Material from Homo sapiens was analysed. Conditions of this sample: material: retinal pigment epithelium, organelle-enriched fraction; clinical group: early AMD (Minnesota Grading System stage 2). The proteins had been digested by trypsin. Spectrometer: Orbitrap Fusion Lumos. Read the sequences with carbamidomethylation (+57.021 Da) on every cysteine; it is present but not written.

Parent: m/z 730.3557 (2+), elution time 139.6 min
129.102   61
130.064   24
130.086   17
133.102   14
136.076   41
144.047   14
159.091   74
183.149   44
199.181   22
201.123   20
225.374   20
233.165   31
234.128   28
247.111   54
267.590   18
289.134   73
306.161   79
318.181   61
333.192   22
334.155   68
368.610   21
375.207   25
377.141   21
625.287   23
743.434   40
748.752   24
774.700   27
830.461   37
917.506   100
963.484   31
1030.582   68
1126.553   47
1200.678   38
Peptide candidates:
* WFYIDFGGVKPM | fair, 75%
* something else | speculative, 25%
Neutral mass: 1458.697 Da
Fragment annotation: {"136.076": "Y immonium", "159.091": "W immonium", "247.111": "y2", "306.161": "a2", "334.155": "b2", "375.207": "y3", "963.484": "y9", "1126.553": "y10"}